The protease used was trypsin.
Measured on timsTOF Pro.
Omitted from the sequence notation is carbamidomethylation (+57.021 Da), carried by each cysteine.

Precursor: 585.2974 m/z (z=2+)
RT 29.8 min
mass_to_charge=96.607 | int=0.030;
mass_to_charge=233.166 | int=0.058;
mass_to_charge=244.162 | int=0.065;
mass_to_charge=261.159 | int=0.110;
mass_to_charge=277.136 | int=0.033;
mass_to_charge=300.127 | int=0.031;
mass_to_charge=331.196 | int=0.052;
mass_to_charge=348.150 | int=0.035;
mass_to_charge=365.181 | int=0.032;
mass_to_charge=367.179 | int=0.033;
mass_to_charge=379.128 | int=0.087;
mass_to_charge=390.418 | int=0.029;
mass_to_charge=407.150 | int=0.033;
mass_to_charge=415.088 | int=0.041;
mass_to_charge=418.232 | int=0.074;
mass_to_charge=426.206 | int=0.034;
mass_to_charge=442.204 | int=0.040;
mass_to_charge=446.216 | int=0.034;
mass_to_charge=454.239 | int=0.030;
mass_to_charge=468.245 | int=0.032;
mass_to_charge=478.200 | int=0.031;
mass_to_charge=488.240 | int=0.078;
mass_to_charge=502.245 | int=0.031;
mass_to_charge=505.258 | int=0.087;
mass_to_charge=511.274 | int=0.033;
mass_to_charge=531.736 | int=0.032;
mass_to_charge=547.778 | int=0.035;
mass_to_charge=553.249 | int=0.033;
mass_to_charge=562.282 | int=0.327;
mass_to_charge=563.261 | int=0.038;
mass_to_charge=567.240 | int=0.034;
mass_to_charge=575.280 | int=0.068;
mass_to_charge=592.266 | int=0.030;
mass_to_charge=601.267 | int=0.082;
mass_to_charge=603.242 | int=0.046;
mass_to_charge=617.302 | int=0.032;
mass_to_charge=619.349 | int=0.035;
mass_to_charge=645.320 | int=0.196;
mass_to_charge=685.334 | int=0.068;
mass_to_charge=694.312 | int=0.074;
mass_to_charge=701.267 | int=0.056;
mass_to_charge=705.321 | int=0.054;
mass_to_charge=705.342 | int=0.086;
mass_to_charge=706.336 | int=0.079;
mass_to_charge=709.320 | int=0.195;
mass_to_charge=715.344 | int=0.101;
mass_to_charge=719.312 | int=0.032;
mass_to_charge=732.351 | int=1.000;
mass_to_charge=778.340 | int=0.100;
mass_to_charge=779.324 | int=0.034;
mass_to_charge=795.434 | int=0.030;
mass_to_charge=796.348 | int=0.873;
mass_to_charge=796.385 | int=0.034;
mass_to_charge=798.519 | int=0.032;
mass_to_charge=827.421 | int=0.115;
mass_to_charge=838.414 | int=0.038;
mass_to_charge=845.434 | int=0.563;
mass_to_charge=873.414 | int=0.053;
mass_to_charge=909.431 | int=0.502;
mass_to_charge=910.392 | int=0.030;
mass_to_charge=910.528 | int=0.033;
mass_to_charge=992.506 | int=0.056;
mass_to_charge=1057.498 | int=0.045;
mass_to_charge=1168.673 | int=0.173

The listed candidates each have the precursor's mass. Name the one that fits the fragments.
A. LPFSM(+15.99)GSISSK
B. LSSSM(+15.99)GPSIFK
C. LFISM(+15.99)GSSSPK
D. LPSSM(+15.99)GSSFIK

Choose C, LFISM(+15.99)GSSSPK.

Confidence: high, 99%
Peak annotations:
y2 244.16
y3 331.20
y4 418.23
y5 505.26
y6 562.28
y7 709.32
y8 796.35
y9 909.43
b2 261.16
y7-CH4SO 645.32
y8-CH4SO 732.35
y8-H2O 778.34
y8-NH3 779.32
y9-CH4SO 845.43
y9-H2O++ 446.22
y10-CH4SO 992.51
a2 233.17
internal SM(+15.99)GS 379.13